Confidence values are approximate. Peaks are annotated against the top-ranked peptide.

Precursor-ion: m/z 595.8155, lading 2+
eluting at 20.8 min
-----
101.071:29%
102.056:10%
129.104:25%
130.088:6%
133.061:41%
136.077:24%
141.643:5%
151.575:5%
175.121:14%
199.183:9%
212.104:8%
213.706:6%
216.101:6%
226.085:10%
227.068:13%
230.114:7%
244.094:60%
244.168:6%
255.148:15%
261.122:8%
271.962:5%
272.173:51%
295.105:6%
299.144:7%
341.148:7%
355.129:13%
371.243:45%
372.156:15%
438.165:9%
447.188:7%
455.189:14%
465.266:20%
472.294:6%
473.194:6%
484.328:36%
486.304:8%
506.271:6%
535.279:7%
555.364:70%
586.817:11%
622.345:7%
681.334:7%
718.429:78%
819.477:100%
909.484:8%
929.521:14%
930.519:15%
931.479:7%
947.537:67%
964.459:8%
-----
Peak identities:
m/z 101.07: Q immonium
m/z 136.08: Y immonium
m/z 175.12: y1
m/z 212.10: internal QT-H2O
m/z 216.10: a2
m/z 226.09: b2-H2O
m/z 227.07: b2-NH3
m/z 230.11: internal QT
m/z 244.09: b2
m/z 255.15: y2-NH3
m/z 272.17: y2
m/z 355.13: b3-NH3
m/z 371.24: y3
m/z 372.16: b3
m/z 455.19: b4-H2O
m/z 465.27: y8-H2O^2
m/z 484.33: y4
m/z 555.36: y5
m/z 586.82: parent-H2O^2
m/z 718.43: y6
m/z 819.48: y7
m/z 929.52: y8-H2O
m/z 930.52: y8-NH3
m/z 947.54: y8
First choice: DQQTYAIVPR
P(correct): 99%
Modified residues: none
Mass error: +6.1 ppm
Bond coverage: 8 of 9
Source protein: Sulfite reductase, assimilatory-type (C3Y92_10065, A0A4V0YQU8)
Observed mass: 1189.616 Da
Residues whose order the peaks leave open: D1-Q2

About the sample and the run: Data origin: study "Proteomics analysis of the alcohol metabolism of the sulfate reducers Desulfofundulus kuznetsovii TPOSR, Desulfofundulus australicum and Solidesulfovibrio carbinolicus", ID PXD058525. The sample: material: cells; genotype: wild type; treatment: electron donor: ethanol; dose: 20 mM; medium: sulfate basal medium with cobalt and vitamin B12; time: mid-exponential phase. Protein cleavage by trypsin. For these measurements the instrument was Orbitrap Exploris 480 and fragmentation was done by HCD.